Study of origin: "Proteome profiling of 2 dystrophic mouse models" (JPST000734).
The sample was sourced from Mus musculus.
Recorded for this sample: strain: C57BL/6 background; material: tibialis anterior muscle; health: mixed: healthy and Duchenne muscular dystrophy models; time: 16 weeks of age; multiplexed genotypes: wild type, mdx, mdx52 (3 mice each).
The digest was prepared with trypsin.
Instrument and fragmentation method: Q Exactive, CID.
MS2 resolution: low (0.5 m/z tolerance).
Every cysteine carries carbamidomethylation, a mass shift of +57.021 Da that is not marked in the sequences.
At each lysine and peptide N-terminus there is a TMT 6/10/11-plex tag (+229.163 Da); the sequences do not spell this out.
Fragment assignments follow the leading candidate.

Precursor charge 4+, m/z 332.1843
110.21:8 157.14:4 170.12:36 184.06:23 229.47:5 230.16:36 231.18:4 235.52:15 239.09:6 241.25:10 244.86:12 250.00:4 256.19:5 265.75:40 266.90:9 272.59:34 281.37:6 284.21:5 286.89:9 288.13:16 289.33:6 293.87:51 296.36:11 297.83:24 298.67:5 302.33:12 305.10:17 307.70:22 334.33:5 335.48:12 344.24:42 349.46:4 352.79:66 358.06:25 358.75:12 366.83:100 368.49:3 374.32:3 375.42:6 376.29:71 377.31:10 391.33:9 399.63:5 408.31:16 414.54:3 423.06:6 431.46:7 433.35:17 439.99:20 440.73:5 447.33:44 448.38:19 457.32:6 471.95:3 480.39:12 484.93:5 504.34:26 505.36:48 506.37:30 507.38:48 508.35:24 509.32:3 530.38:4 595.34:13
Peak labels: {"y1 +K": 376.29, "y2 +A": 447.33, "y6++": 480.39, "b1++ +H": 184.06, "b2++ +N": 241.25, "b3 +N": 595.34, "b5+++ +HM(ox)": 293.87, "y4+++ or b4+++": 244.86, "Imm-H": 110.21, "y1 iso1": 377.31}
Top candidate: HNNHM(ox)AK (prob. 99%)
Formula: C50[13C]8H94N16[15N]2O15S; Bonds covered: 5 of 6; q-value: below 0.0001